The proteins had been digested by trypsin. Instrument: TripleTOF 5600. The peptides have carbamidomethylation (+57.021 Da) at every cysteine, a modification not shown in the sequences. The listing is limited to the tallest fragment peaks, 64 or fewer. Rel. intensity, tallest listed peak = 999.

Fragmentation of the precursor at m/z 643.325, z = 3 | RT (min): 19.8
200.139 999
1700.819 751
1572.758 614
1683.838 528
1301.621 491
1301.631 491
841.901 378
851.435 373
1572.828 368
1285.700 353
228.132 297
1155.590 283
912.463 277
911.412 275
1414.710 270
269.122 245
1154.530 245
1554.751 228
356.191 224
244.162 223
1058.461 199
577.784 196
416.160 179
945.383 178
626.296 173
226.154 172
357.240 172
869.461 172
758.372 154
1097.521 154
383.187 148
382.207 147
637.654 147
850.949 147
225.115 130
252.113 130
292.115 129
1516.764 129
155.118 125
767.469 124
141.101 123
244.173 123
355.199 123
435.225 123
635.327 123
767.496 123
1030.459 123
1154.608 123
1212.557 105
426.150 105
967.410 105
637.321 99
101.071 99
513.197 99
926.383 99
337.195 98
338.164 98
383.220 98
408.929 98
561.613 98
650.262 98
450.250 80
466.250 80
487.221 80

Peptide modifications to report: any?
No modifications to list.

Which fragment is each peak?
mz,ion
244.162,y2 +PK
357.240,y3 +I
635.327,y5 +YD
869.461,y7 +PH
435.225,y7^2
1097.521,y10 +GGN
1154.530,y11 +G
577.784,y11^2
1301.631,y12 +F
1414.710,y13 +I
758.372,y14^2 +T
1572.758,y15 +G
1700.819,y16 +Q
228.132,b2 +NI
356.191,b3 +Q
226.154,y2-H2O
851.435,y7-H2O
1554.751,y15-H2O
1683.838,y16-NH3
841.901,y16-H2O^2
200.139,a2
637.321,prec-H2O^3
637.654,prec-NH3^3
269.122,int. GNP
101.071,imm(Q)

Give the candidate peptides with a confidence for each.
NIQGTIFGGGNPHYDIPK
Match probability: 0.99

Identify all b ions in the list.
b2 and b3.